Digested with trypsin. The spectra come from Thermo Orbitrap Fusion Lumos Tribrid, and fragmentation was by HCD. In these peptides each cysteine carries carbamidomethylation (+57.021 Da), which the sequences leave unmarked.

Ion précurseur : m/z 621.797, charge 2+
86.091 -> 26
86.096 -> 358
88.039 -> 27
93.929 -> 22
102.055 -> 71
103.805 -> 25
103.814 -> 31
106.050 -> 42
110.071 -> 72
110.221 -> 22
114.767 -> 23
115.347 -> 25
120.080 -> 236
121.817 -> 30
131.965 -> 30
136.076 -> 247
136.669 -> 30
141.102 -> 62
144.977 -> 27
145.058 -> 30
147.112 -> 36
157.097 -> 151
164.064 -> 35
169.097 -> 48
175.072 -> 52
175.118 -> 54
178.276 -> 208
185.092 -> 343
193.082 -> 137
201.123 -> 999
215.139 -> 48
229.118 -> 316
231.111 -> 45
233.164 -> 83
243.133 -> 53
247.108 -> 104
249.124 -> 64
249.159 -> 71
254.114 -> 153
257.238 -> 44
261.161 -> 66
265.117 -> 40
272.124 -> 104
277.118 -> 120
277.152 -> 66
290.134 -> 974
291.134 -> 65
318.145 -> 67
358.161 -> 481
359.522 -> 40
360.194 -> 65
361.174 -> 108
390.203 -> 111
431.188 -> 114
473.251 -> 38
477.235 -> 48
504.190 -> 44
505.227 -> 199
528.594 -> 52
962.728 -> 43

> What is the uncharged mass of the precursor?
1241.579 Da, where the mass equals 2 times (m/z − 1.00728).

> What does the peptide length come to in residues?
11 residues long.

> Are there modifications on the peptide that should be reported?
None to report.

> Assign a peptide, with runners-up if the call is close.
DIEFIYTAPSS
Estimated confidence: almost certain
Alternative assignments: none

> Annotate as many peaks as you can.
86.096 (imm L/I) | 88.039 (a1) | 102.055 (imm E) | 106.050 (y1) | 120.080 (imm F) | 136.076 (imm Y) | 141.102 (AP-CO internal) | 157.097 (PS-CO internal) | 169.097 (AP internal) | 175.072 (y2-H2O) | 185.092 (PS internal) | 193.082 (y2) | 201.123 (a2) | 215.139 (IE-CO internal) | 229.118 (b2) | 233.164 (FI-CO internal) | 243.133 (IE internal) | 247.108 (YT-H2O internal) | 249.124 (EF-CO internal) | 249.159 (IY-CO internal) | 261.161 (FI internal) | 265.117 (YT internal) | 272.124 (y3-H2O) | 277.118 (EF internal) | 277.152 (IY internal) | 290.134 (y3) | 358.161 (b3) | 361.174 (y4) | 390.203 (IEF internal) | 477.235 (a4) | 505.227 (b4)

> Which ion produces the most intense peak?
The signal at m/z 201.123 is annotated a2: the first 2 residues (DI), charge 1+, minus CO.

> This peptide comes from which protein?
Metalloproteinase inhibitor 2 (TIMP2, P16035), residues 85 to 95.

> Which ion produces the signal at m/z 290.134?
m/z 290.134: y3, the last 3 residues (PSS), charge 1+.